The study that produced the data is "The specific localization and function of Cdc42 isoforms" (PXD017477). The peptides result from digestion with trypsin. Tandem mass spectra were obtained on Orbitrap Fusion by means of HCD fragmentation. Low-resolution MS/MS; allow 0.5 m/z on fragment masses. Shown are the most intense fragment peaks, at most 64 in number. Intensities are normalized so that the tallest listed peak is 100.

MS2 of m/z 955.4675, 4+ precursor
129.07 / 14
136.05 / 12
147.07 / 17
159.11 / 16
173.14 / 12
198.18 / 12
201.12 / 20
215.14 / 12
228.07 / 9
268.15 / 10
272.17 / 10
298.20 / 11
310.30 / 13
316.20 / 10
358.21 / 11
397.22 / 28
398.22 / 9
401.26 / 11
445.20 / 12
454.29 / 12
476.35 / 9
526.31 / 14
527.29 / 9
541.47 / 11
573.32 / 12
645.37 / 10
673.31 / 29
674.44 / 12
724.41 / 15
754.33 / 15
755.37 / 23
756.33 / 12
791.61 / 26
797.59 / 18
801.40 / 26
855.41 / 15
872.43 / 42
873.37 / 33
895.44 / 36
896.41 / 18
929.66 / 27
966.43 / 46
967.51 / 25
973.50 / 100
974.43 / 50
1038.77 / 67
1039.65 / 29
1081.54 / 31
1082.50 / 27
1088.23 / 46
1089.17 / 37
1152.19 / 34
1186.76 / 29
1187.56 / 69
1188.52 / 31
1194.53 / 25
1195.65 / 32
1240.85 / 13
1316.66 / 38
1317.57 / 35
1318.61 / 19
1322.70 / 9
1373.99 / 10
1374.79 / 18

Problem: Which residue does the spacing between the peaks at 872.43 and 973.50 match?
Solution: It works out to 101.07, which fits threonine (T) (residue mass 101.05).

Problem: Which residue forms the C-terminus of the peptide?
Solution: Lysine, symbol K.

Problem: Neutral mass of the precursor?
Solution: Neutral mass: 3817.841 Da; formula: (m/z − 1.00728) × 4.

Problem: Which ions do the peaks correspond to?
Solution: 310.30 y2; 397.22 y3; 526.31 y4; 673.31 y5; 801.40 y6; 401.26 y6++; 872.43 y7; 973.50 y8; 1187.56 y10; 1316.66 y11; 159.11 b4++; 454.29 b5; 754.33 b8; 855.41 b9; 1081.54 b11; 541.47 b11++; 1194.53 b12; 1322.70 b13; 929.66 b17++; 1038.77 b19++; 1088.23 b20++; 1152.19 b21++; 1195.65 b22++; 797.59 b22+++; 129.07 y1-H2O; 1186.76 b22-H2O++; 147.07 y1 or a2; 228.07 b3-H2O or b5++; 136.05 Imm-Y; 398.22 y3 M+1; 674.44 y5 M+1; 974.43 y8 M+1; 1188.52 y10 M+1; 1317.57 y11 M+1

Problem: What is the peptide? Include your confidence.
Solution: SSAAHTQATLLLQEKYDSMVQSLEDVTAQFESYK (confidence 0.99)

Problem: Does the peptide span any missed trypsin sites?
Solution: No cut occurred after K15, so the count is 1.